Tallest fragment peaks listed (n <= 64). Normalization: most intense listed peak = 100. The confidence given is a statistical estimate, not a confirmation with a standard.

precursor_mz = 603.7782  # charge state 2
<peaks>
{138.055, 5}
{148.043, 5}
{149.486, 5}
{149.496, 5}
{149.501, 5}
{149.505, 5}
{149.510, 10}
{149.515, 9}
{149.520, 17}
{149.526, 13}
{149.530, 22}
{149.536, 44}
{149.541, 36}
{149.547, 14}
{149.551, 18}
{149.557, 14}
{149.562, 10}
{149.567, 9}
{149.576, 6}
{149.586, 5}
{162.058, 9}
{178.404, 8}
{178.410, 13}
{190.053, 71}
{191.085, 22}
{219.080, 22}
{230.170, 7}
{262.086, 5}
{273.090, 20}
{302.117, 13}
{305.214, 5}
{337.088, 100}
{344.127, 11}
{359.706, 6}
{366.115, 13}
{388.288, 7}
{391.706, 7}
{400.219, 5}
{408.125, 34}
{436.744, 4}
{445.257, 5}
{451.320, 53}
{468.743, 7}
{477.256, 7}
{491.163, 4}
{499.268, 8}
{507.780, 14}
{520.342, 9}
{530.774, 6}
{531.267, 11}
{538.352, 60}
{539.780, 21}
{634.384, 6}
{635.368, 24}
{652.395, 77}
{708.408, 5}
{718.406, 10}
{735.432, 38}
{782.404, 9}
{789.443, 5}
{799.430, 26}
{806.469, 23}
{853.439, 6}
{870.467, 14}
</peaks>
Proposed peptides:
1) [Acetyl]-M[Oxidation]MSM[Oxidation]NSK[TMTpro]	about even, 60%
2) [Acetyl]-M[Oxidation]M[Oxidation]SMNSK[TMTpro]	about even, 40%
From protein: POU domain, class 4, transcription factor 1 (POU4F1, Q01851); Position in protein: 1-7; Taxon: Homo sapiens; Neutral mass: 1205.542 Da
Interpreted peaks for the leading candidate: y1+ (451.32) | y2+ (538.35) | y3+ (652.40) | y4+ (799.43) | y4++ (400.22) | b1+ (190.05) | b3+ (408.13) | y2-H2O+ (520.34) | y3-H2O+ (634.38) | y3-NH3+ (635.37) | y4-CH4SO+ (735.43) | y4-NH3+ (782.40) | y4-NH3++ (391.71) | b3-CH4SO+ (344.13) | b4-CH4SO+ (491.16) | a1+ (162.06) | int(MSM[Oxidation]) (366.12) | intact tag (305.21)

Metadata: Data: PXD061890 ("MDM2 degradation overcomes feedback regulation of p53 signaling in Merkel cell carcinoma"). Biological source: Homo sapiens. Cells lysed in 8 M urea/EPPS, reduced (TCEP), alkylated (iodoacetamide), methanol-chloroform precipitated, trypsin digested, TMT labelled and fractionated; analysed on Orbitrap Fusion Lumos. The proteins had been digested by trypsin. MS/MS on Orbitrap Fusion Lumos, fragmentation by HCD.